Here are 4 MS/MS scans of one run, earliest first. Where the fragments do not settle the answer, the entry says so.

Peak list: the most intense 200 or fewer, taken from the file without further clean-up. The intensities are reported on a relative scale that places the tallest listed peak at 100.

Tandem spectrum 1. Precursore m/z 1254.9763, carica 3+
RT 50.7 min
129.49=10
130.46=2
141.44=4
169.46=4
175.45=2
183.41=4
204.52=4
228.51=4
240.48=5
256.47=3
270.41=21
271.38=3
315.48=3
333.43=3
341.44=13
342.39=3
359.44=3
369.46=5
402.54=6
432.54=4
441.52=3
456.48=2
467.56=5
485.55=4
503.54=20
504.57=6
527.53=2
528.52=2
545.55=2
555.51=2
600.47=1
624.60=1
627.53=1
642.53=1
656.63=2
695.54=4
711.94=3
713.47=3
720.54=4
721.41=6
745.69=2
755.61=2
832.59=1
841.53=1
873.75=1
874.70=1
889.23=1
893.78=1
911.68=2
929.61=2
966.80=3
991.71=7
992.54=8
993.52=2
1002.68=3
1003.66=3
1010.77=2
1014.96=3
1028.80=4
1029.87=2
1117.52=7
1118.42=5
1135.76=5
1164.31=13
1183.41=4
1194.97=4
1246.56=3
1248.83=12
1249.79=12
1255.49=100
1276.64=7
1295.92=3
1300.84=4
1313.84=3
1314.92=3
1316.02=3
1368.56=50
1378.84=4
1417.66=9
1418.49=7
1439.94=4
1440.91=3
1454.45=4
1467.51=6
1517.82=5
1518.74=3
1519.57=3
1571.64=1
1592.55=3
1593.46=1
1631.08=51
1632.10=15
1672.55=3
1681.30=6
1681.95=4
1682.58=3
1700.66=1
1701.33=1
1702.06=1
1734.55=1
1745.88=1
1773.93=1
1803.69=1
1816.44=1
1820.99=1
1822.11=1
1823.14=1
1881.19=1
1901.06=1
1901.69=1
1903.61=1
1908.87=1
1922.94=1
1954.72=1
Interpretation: unidentified
Precursor neutral mass: 3761.907 Da

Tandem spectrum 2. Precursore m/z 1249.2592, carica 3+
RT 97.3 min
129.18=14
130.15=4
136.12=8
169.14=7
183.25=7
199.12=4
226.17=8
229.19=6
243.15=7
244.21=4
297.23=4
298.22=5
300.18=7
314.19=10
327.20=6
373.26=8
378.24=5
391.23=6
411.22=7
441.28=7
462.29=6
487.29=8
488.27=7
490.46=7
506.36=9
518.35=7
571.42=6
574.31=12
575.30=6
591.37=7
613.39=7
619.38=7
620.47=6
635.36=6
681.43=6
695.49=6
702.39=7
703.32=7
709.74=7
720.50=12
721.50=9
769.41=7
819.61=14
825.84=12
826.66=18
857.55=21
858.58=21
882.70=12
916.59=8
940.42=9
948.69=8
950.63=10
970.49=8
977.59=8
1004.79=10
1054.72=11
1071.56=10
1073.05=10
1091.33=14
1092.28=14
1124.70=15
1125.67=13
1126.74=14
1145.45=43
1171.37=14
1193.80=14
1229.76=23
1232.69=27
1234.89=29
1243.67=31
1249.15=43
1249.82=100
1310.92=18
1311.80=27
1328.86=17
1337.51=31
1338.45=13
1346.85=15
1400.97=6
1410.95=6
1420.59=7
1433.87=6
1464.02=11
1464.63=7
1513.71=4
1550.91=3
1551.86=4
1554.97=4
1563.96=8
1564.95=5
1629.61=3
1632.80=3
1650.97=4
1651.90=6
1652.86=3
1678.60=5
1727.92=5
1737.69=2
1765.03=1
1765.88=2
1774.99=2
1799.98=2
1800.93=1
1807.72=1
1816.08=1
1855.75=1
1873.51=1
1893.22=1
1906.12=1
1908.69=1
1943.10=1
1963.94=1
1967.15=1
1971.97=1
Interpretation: KYVDLTVSFAPDIDGDEDLPGPPVRYYFSHDTD picked at isotope +2 90%
Matched intensity: 20%
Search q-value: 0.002
Precursor neutral mass: 3744.756 Da (M+2 peak)
Residues whose order the peaks leave open: K1-V3, S8-A10, P11-D16, P20-F28, H30-D33
Fragment ions: 487.29 [y4]; 574.31 [y5]; 1650.97 [y14]; 825.84 [y14^2]; 882.70 [y15^2]; 940.42 [y16^2]; 1004.79 [y17^2]; 1310.92 [y23^2]; 391.23 [b3]; 506.36 [b4]; 619.38 [b5]; 720.50 [b6]; 819.61 [b7]; 1629.61 [b29^2]; 1632.80 [y14-H2O]; 373.26 [b3-H2O]; 702.39 [b6-H2O]; 591.37 [a5]; 1124.70 [b10 or b21^2]; 1337.51 [y24-H2O^2 or y24-NH3^2]; 136.12 [imm(Y)]; 575.30 [y5 iso1]; 1651.90 [y14 iso1]

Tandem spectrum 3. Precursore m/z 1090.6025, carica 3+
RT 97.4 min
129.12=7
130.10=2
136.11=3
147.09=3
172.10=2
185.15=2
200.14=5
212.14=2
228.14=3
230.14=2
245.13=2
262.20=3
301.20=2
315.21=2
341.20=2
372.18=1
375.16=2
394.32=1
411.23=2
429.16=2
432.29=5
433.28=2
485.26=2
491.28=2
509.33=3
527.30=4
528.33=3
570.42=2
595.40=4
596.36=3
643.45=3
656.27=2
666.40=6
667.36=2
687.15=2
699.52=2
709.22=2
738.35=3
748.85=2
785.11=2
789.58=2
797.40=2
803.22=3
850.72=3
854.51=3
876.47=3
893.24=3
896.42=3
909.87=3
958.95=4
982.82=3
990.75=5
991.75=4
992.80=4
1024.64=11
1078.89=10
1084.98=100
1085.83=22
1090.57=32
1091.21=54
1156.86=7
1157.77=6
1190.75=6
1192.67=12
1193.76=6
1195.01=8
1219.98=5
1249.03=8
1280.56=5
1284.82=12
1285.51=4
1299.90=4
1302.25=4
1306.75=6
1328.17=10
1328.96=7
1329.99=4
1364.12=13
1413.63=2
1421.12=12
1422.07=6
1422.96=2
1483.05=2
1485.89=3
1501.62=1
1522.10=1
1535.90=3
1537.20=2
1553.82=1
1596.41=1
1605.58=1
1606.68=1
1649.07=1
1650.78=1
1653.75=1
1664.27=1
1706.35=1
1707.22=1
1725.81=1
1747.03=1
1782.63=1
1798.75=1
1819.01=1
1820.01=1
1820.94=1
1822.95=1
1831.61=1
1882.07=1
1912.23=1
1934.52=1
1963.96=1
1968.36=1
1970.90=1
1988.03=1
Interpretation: QATKDAGTIAGLNVLRIINEPTAAAIAYGLDK picked at isotope +1 75% / QATKDAGTIAGLNVLRIIN[Deamidated]EPTAAAIAYGLDK 15% / QATKDAGTIAGLN[Deamidated]VLRIINEPTAAAIAYGLDK 10%
The extra dalton could be deamidation or an isotope peak.
Precursor neutral mass: 3268.786 Da (M+1 peak)
Fragment ions (top candidate): 147.09 [y1]; 262.20 [y2]; 432.29 [y4]; 595.40 [y5]; 666.40 [y6]; 1190.75 [y12]; 1156.86 [y22^2]; 1192.67 [y23^2]; 1249.03 [y24^2]; 1328.17 [y26^2]; 1421.12 [y28^2]; 200.14 [b2]; 1302.25 [b26^2]; 129.12 [y1-H2O]; 411.23 [b4-H2O]; 527.30 [b5-NH3]; 136.11 [imm(Y)]; 433.28 [y4 iso1]; 667.36 [y6 iso1]

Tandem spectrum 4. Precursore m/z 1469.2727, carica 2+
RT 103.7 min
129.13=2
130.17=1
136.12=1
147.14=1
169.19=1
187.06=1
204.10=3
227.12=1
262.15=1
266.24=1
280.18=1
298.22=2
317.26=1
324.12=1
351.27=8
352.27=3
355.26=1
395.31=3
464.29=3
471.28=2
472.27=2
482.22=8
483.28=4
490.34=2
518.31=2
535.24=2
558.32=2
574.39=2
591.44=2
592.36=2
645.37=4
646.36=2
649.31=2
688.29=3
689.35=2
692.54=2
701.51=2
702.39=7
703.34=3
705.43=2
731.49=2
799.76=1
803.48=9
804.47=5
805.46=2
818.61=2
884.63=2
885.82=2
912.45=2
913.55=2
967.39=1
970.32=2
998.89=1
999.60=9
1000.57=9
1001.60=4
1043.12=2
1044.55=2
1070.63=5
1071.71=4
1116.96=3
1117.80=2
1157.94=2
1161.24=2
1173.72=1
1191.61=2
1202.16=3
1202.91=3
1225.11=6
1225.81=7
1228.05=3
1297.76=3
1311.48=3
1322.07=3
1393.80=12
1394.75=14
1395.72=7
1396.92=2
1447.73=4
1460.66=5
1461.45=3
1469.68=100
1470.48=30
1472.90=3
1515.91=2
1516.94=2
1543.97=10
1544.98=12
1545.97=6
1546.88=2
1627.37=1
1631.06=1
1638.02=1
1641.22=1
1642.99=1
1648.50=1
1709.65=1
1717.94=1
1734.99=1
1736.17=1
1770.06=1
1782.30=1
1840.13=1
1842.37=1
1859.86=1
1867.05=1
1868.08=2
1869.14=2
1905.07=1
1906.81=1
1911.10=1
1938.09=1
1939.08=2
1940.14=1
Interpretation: TTNFAGILSQGLRIAPPEAPVTGYMFGK picked at isotope +1 99%
Matched intensity: 29%
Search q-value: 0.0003
Precursor neutral mass: 2936.531 Da (M+1 peak)
Residues whose order the peaks leave open: T1-N3, S9-I14, P16-E18, P20-V21
Fragment ions: 147.14 [y1]; 204.10 [y2]; 351.27 [y3]; 482.22 [y4]; 645.37 [y5]; 702.39 [y6]; 803.48 [y7]; 999.60 [y9]; 1070.63 [y10]; 1393.80 [y13]; 1116.96 [y21^2]; 317.26 [b3]; 464.29 [b4]; 535.24 [b5]; 592.36 [b6]; 705.43 [b7]; 818.61 [b8]; 1472.90 [b14]; 1543.97 [b15]; 1867.05 [b18]; 1938.09 [b19]; 129.13 [y1-H2O]; 187.06 [y2-NH3]; 518.31 [b5-NH3]; 574.39 [b6-H2O]; 1515.91 [a15]; 1460.66 [precursor-NH3^2]; 136.12 [imm(Y)]; 483.28 [y4 iso1]; 646.36 [y5 iso1]; 703.34 [y6 iso1]; 804.47 [y7 iso1]; 1071.71 [y10 iso1]

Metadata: Source organism: Homo sapiens. Conditions of this sample: strain: HEK293T; material: cells; extract: GFP-Trap immunoprecipitate, on-bead tryptic digest. The digest was prepared with trypsin. Instrument and fragmentation method: Orbitrap Fusion, HCD. Fragment m/z values are accurate only to about 0.5.